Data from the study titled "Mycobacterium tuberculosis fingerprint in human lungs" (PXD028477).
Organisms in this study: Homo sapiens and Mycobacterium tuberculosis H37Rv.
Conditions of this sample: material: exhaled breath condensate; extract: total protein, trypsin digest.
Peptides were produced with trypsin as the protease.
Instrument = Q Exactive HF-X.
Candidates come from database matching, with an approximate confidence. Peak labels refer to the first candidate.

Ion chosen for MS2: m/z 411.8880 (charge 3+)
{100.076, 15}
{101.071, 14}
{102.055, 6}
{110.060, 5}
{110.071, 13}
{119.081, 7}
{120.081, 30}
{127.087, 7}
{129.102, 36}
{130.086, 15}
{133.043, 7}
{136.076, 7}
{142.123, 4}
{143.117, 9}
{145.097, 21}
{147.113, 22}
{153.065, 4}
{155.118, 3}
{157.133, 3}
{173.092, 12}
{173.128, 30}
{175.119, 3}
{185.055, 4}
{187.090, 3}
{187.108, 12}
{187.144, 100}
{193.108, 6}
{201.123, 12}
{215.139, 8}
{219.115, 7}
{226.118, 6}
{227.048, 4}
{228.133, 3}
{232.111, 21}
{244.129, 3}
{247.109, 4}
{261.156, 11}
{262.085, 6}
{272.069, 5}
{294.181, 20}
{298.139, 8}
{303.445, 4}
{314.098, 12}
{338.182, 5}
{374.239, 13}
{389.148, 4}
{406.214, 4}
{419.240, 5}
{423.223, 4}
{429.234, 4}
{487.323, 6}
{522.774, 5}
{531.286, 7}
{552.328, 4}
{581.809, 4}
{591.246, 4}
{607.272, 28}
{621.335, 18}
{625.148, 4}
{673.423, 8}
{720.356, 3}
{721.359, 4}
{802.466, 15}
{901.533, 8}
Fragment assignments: 147.113 y1, 261.156 y2, 374.239 y3, 487.323 y4, 673.423 y5, 802.466 y6, 901.533 y7, 531.286 y8++, 581.809 y9++, 173.092 b2, 129.102 y1-H2O, 130.086 y1-NH3, 244.129 y2-NH3, 522.774 y8-NH3++, 145.097 a2, 406.214 precursor-NH3+++, 389.148 int(C(+57.02)VE), 429.234 int(EK(+58.01)I), 102.055 Imm-E, 133.043 Imm-C(cam)
Top candidate: ATC(+57.02)VEK(+58.01)ILNK
ID confidence: 75%
Measured neutral mass: 1232.642 Da